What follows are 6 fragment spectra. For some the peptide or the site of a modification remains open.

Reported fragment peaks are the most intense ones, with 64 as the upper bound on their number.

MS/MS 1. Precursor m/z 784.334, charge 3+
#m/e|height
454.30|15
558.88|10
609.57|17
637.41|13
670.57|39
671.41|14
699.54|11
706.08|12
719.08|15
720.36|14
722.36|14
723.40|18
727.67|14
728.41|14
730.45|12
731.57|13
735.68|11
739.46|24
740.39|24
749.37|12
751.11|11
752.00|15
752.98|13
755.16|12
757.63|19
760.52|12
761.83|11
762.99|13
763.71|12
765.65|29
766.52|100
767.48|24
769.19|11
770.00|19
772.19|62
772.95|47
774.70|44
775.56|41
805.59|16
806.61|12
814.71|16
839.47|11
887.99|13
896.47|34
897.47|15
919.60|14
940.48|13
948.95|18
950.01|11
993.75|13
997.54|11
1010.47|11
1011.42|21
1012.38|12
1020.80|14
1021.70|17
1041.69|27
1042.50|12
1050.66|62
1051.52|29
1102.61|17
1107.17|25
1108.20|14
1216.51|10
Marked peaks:
ion	m/z
y4	454.30
y7	740.39
y8	839.47
y9	896.47
y10	997.54
y14²⁺	757.63
y15²⁺	814.71
y18²⁺	993.75
y19²⁺	1050.66
y20²⁺	1107.17
b6	723.40
b10	1216.51
b17²⁺	948.95
b20²⁺	1102.61
y7-H2O	722.36
y9+i	897.47
First choice: HLNNEDNTYDHTGVGNDSYGK as its M+1 isotope (confidence 90%)
PTMs: none
Residues whose order the peaks leave open: N4-D6, T8-D10, G15-D17, S18-G20

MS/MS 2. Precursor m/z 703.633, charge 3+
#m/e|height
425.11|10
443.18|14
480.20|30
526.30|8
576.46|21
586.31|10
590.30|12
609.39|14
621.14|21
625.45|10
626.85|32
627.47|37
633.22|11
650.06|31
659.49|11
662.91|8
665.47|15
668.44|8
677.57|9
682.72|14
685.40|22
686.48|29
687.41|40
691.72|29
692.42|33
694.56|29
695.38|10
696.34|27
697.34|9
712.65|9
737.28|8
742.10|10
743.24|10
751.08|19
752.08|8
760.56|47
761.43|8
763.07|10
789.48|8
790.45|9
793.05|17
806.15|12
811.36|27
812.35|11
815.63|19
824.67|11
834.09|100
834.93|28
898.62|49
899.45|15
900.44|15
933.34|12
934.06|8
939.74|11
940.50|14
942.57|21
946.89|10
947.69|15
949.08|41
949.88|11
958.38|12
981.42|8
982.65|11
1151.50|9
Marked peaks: -
First choice: not identified

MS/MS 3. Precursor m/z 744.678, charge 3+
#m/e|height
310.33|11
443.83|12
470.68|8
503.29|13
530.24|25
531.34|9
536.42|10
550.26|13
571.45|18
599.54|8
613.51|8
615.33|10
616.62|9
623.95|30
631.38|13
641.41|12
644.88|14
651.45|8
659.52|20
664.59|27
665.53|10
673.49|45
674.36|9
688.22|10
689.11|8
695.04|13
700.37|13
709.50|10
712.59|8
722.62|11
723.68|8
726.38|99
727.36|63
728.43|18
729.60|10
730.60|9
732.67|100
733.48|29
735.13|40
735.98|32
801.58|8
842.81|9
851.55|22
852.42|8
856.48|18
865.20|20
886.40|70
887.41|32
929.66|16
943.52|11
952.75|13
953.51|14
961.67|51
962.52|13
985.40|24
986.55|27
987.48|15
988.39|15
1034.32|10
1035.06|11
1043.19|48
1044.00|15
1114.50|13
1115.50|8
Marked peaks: -
First choice: no peptide assigned

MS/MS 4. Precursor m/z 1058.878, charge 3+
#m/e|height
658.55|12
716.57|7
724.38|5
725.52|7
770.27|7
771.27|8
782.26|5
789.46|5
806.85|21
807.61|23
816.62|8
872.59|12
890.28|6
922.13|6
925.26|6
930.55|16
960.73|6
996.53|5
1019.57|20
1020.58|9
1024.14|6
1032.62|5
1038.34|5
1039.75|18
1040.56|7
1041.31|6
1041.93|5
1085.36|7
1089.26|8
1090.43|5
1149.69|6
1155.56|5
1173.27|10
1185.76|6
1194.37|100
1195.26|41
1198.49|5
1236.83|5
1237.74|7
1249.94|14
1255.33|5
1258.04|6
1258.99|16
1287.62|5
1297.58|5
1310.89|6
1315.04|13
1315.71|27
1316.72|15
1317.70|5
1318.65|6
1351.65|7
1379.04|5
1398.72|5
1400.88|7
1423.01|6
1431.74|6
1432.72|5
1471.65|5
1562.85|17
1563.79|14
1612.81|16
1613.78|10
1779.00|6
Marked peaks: -
First choice: not identified

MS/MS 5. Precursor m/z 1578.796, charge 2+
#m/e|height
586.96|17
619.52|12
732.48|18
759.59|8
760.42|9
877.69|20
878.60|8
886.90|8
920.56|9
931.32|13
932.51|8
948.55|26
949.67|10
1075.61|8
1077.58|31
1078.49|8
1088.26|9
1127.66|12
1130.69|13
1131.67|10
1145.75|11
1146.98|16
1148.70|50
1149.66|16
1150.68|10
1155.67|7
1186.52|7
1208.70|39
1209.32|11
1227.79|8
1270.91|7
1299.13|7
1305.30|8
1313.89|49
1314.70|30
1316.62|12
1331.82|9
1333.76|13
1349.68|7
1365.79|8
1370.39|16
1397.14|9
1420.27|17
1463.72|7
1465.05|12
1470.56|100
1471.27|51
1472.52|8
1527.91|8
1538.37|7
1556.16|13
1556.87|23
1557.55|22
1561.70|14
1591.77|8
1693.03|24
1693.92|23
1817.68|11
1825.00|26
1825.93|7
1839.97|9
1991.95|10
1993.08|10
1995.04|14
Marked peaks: -
First choice: not identified

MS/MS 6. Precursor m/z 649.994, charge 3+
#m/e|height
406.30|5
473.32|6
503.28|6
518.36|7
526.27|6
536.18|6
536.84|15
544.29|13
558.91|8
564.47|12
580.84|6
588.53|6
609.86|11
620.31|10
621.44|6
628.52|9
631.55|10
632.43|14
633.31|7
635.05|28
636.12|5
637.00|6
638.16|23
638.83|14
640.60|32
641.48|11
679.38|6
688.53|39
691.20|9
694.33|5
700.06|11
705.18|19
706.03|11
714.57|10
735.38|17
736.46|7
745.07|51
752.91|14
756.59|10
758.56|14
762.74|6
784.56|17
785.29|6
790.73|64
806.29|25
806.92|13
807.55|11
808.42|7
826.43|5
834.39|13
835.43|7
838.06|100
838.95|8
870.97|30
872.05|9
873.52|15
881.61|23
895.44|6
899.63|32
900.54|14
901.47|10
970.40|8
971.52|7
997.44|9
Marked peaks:
ion	m/z
y10²⁺	544.29
y13²⁺	688.53
y14²⁺	745.07
y15²⁺	838.06
y16²⁺	881.61
b14-H2O²⁺	807.55
First choice: WSWISNSSVNYGLHAVK (confidence 80%); anything else (confidence 20%)

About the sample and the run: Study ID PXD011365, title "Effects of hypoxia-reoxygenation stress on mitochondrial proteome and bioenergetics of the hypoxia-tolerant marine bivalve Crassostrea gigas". Taxon: Magallana gigas. Proteins were proteolysed with trypsin. Expect fragment mass errors of up to 0.5 m/z.